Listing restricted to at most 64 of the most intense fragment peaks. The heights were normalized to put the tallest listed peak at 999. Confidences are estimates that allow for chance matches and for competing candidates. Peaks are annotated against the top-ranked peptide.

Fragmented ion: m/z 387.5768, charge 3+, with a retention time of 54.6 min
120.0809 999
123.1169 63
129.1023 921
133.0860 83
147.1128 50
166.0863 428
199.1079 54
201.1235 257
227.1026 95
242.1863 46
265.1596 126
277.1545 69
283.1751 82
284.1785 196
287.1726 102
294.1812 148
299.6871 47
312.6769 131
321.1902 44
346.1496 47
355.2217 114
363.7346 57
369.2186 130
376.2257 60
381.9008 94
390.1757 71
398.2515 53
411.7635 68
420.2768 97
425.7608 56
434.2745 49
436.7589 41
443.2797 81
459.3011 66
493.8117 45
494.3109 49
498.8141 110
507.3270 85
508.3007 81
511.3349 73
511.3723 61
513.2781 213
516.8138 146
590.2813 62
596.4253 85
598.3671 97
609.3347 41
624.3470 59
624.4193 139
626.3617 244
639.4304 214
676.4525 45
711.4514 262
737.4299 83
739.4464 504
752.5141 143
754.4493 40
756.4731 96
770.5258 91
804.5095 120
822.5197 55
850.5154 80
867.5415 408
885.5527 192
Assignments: 166.09: y1, 294.18: y2, 676.45: y5, 804.51: y6, 459.30: y7^2+, 516.81: y8^2+, 321.19: b5^2+, 867.54: b7, 434.27: b7^2+, 277.15: y2-NH3, 508.30: y8-NH3^2+, 227.10: b2-NH3, 624.35: b5-NH3, 312.68: b5-NH3^2+, 737.43: b6-NH3, 369.22: b6-NH3^2+, 850.52: b7-NH3, 425.76: b7-NH3^2+, 381.90: parent-NH3^3+, 398.25: LQR internal, 511.33: LQRL internal, 511.37: RLLK internal, 513.28: DLQR internal, 120.08: imm. F
ID: KDLQRLLKF (0.99)
Modifications: none
Elemental formula: C54H93N15O13
Calculated mass: 1159.7077 Da
Explained intensity: 42%
Bond coverage: 7 of 8
Source protein: Inositol polyphosphate 5-phosphatase OCRL (OCRL, Q01968)
Residues: 442-450
Precursor neutral mass: 1159.709 Da
Order not fixed by the main ion series: none

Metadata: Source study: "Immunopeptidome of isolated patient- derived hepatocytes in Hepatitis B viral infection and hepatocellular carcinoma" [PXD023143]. Organism: Homo sapiens. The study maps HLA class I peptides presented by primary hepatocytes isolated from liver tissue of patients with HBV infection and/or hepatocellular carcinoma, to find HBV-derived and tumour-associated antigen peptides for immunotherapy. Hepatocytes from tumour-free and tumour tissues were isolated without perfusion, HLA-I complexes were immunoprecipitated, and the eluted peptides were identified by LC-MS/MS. Sample conditions: extract: HLA-I bound peptides (immunoprecipitation). No protease was added before measurement. Acquisition: HCD on Orbitrap Fusion Lumos.